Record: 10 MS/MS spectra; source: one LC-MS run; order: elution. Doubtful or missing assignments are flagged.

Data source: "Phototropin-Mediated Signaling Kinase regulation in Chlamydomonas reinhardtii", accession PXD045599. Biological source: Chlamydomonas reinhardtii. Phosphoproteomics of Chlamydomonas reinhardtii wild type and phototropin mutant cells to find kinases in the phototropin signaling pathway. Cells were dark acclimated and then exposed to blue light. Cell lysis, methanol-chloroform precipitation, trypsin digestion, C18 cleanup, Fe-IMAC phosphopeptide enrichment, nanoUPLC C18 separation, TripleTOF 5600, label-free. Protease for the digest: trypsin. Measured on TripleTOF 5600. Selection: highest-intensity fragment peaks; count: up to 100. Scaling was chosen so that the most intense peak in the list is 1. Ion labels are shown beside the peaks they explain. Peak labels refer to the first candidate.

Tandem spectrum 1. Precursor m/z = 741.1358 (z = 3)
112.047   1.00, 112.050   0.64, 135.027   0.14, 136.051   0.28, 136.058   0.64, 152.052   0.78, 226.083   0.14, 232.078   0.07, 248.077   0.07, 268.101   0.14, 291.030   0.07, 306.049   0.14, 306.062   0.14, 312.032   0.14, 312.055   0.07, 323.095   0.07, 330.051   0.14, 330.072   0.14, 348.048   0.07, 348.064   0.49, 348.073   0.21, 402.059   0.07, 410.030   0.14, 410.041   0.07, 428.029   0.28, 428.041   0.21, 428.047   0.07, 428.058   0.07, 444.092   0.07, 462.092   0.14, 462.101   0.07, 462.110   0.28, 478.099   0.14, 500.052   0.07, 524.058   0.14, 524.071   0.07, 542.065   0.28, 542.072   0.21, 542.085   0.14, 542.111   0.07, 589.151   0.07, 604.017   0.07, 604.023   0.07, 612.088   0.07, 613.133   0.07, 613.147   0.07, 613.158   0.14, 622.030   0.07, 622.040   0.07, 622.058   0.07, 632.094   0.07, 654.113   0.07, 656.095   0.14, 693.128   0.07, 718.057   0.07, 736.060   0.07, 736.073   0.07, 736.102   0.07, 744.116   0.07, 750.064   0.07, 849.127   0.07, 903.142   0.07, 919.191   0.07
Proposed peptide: not identified
Observed mass: 2220.386 Da

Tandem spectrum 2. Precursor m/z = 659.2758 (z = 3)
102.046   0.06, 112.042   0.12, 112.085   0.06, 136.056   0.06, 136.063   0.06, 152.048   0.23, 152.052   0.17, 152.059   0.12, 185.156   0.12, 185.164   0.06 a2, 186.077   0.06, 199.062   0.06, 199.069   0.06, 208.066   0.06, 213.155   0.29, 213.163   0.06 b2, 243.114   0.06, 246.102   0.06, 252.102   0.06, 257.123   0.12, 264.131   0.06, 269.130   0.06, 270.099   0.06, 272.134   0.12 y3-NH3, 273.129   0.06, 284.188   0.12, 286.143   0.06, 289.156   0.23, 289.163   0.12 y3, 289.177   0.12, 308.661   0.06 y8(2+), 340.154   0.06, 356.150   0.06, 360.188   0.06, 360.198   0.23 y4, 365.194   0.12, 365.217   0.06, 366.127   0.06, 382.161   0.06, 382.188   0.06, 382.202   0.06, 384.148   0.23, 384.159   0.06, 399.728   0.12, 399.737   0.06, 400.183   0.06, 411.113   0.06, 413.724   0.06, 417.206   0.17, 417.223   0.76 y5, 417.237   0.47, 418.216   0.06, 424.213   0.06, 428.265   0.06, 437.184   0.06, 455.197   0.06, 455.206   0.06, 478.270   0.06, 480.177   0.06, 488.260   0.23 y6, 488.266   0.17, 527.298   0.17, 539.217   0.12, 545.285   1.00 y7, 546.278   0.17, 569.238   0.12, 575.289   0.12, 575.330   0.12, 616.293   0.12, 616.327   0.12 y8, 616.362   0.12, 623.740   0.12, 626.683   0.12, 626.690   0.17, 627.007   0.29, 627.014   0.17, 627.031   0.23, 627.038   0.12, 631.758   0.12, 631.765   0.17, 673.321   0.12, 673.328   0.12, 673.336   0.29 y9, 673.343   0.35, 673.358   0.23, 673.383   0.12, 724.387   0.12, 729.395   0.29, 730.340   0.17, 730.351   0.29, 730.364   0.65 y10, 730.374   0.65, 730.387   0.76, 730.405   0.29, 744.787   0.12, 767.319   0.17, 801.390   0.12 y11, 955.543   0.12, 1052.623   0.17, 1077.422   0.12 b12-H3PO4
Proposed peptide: VLAGGS(ph)EAGGS(ph)EAGGAGAGAGGR
Match probability: 90%
Mods: phosphorylation on S6 and phosphorylation on S11; Bonds covered: 10 of 22; Observed mass: 1974.806 Da

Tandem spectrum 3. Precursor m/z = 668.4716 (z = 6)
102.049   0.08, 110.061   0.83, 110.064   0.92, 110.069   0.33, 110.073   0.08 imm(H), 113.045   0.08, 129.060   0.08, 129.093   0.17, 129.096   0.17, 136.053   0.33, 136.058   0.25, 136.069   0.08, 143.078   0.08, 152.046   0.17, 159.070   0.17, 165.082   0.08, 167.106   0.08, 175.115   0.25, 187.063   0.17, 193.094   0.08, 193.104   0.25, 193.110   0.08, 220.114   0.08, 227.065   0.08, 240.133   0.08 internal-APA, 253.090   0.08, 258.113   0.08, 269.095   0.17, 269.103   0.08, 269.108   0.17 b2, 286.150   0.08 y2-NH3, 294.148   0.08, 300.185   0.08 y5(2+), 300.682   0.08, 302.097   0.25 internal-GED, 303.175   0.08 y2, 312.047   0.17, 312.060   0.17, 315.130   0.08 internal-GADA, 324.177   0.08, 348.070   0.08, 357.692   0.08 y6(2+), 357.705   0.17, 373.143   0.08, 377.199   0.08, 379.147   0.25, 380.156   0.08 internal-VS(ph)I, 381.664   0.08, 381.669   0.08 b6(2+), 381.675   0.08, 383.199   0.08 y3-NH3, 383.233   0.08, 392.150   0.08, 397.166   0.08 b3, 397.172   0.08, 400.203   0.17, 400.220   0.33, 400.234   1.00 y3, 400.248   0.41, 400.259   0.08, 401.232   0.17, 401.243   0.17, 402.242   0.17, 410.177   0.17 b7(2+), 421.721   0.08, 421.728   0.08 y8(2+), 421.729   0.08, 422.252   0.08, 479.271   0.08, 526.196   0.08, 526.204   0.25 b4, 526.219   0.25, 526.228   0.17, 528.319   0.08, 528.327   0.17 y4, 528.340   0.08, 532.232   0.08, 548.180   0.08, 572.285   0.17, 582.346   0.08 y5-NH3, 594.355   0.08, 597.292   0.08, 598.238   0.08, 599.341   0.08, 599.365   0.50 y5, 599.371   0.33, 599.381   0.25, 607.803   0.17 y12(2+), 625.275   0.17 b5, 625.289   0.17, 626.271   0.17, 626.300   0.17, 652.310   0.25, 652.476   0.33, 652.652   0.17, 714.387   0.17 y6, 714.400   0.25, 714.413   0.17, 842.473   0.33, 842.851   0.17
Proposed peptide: HMQEVHGVS(ph)IQHDSDDERDKEAPAAGEDGADAKPQR
Match probability: 65%
Other contenders: HMQEVHGVSIQHDS(ph)DDERDKEAPAAGEDGADAKPQR (confidence 25%)
Observed mass: 4004.786 Da

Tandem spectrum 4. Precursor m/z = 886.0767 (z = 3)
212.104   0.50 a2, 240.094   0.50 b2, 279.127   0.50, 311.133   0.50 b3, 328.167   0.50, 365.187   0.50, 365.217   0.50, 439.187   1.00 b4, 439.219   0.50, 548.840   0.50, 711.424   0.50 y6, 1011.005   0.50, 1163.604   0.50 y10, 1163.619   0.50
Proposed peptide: (pyro)-QQAQVTAAEDTAS(ph)EPEPEPKPVDR
Match probability: 25%
Other contenders: (pyro)-QQAQVT(ph)AAEDTASEPEPEPKPVDR (confidence 20%); (pyro)-QQAQVTAAEDT(ph)ASEPEPEPKPVDR (confidence 15%)
Observed mass: 2655.208 Da

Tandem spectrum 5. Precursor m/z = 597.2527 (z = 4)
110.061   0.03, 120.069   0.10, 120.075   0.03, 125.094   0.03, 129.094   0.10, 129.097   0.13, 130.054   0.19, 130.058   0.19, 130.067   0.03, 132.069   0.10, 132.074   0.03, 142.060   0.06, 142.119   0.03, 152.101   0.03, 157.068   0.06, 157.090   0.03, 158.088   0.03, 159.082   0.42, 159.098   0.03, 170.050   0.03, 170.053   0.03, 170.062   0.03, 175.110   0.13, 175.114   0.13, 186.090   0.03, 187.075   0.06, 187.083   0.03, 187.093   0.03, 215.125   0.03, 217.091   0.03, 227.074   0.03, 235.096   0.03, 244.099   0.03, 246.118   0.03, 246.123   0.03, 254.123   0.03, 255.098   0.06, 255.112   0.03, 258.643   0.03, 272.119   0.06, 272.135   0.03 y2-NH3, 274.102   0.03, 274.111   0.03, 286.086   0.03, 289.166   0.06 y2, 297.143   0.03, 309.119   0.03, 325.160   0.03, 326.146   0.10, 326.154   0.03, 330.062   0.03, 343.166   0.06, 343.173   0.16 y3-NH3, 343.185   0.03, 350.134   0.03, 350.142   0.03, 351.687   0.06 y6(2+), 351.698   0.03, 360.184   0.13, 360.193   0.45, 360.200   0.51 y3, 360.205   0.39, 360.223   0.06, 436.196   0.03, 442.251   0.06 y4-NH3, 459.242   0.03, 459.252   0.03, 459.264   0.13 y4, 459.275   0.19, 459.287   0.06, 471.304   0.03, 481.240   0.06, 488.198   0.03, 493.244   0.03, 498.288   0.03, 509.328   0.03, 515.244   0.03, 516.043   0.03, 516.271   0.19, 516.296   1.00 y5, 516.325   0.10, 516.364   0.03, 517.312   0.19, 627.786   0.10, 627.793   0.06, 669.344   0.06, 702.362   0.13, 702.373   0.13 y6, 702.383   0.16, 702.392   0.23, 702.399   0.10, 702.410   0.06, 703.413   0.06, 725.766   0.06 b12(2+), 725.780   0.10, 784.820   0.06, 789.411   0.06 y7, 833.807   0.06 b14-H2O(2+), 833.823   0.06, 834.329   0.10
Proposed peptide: LTGKHETS(ph)SM(ox)S(ph)DFSWGVANR
Match probability: 10%
Other contenders: LTGKHETSS(ph)M(ox)S(ph)DFSWGVANR (confidence 10%); LTGKHETS(ph)S(ph)M(ox)SDFSWGVANR (confidence 10%); LTGKHET(ph)SSM(ox)S(ph)DFSWGVANR (confidence 10%)
Observed mass: 2384.982 Da

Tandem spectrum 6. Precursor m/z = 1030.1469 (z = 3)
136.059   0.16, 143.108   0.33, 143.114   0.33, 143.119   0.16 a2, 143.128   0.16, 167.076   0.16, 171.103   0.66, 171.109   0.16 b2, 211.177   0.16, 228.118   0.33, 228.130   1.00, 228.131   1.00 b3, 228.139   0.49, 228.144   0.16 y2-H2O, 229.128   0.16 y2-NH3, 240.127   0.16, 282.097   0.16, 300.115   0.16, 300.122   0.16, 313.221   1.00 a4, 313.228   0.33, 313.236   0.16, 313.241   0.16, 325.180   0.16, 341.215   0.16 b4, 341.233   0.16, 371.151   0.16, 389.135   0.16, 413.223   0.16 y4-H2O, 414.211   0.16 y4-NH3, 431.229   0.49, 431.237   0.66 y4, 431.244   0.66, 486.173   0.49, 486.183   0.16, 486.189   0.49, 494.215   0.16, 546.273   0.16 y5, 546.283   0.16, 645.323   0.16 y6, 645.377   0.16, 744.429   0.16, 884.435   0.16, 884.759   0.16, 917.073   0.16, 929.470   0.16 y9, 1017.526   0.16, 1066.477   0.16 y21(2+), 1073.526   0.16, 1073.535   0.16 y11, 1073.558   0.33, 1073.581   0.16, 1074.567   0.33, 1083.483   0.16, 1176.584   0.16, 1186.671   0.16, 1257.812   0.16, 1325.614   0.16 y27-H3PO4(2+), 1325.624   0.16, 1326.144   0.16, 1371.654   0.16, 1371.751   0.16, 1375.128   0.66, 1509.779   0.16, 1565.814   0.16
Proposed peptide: AVGLPSDADMGNS(ph)EVGHNALGSGQVVDQGAR
Match probability: 65%
Other contenders: AVGLPSDADMGNSEVGHNALGS(ph)GQVVDQGAR (confidence 10%); AVGLPS(ph)DADMGNSEVGHNALGSGQVVDQGAR (confidence 10%)
Observed mass: 3087.419 Da

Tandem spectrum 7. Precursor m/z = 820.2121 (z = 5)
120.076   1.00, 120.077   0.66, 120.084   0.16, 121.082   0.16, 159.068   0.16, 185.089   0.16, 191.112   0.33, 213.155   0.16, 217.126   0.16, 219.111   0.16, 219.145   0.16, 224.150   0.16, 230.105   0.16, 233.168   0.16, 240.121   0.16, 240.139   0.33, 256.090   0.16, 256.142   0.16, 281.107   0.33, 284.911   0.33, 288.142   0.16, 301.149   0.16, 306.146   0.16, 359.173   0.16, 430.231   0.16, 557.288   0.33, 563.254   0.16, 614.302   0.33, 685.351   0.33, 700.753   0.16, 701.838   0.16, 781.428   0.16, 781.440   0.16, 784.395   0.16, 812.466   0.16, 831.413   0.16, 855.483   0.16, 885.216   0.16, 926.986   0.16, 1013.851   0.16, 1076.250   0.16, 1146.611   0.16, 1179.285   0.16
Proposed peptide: unknown
Observed mass: 4096.024 Da

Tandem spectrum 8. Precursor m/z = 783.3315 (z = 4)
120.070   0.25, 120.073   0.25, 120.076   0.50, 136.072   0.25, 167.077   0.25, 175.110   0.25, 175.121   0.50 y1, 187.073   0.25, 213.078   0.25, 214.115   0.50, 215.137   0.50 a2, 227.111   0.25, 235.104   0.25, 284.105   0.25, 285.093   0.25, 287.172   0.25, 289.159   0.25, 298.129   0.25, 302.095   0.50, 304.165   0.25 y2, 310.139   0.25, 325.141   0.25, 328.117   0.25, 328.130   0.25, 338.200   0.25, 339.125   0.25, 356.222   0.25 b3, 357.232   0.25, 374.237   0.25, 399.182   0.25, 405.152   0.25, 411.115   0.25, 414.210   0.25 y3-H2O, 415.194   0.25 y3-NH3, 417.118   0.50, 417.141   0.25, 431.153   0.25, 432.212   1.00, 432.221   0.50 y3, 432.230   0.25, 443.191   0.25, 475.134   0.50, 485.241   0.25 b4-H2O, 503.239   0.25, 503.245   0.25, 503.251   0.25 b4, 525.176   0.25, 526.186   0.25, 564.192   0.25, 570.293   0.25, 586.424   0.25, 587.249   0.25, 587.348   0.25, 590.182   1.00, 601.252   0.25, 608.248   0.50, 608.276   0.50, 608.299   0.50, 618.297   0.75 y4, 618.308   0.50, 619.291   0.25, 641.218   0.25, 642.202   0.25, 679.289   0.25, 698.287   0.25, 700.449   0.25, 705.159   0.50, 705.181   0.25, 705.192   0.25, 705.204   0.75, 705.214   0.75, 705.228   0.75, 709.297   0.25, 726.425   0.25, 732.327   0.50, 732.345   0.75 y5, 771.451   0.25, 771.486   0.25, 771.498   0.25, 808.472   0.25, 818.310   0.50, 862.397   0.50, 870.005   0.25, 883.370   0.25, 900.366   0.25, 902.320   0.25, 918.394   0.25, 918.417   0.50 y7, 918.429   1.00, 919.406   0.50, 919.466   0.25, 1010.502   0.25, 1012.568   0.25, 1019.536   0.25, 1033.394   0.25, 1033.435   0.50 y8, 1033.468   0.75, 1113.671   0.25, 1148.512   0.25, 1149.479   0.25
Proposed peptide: ELLM(ox)PDDM(ox)DDLVDADDFDDGENWQER
Match probability: 90%
Mods: oxidation on M4 and oxidation on M8; Bonds covered: 9 of 25; Observed mass: 3129.297 Da

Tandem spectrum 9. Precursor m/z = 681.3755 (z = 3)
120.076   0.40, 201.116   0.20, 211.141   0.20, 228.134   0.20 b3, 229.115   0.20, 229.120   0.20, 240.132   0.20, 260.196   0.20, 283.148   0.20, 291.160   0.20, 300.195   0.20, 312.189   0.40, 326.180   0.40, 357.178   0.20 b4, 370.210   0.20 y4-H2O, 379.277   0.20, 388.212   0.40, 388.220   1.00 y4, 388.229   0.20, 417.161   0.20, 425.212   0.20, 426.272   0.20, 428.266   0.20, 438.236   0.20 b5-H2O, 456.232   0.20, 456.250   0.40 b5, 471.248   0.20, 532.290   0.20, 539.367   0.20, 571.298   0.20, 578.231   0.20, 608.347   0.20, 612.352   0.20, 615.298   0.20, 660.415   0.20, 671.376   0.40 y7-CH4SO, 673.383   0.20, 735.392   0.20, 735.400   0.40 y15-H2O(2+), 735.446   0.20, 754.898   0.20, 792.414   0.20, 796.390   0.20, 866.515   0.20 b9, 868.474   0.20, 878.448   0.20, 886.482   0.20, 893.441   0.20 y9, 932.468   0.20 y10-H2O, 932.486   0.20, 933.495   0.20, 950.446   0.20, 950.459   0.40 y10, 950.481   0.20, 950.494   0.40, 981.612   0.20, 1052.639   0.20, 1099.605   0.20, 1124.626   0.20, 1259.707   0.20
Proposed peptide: AGVEVVPITLLGTGSLM(ox)PSGK
Match probability: 90%
Mods: oxidation on M17; Bonds covered: 7 of 20; Observed mass: 2041.105 Da

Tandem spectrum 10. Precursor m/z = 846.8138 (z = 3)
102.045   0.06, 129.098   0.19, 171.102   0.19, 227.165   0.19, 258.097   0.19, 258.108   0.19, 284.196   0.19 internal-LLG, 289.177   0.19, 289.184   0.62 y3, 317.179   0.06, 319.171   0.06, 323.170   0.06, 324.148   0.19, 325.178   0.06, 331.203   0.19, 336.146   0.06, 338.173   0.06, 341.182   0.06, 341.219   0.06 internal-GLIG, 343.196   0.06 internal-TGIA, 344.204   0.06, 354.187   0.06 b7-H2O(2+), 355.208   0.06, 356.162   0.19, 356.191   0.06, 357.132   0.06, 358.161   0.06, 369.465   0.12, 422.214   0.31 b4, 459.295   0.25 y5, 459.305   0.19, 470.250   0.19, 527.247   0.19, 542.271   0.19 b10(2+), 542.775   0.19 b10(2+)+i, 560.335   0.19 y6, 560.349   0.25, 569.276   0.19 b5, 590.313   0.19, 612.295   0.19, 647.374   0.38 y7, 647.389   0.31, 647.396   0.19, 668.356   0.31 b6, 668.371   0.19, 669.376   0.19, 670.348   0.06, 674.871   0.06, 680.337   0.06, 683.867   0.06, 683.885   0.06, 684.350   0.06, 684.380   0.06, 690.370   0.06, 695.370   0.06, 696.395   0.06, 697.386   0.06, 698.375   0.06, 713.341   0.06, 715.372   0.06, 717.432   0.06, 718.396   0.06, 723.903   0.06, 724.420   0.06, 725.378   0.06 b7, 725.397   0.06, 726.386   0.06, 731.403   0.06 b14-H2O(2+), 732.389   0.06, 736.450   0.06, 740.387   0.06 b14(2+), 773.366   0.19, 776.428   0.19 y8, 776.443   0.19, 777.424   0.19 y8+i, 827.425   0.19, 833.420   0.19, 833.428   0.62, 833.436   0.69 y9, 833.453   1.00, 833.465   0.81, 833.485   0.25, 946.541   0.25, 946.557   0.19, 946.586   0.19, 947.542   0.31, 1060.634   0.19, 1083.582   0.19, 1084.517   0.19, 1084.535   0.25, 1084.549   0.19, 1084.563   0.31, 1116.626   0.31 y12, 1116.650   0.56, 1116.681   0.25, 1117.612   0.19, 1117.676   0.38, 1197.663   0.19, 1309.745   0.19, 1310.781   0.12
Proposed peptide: LGHNFVGTEQLLLGLIGESTGIAAK
Match probability: 95%
Mods: none; Bonds covered: 13 of 24; Observed mass: 2537.420 Da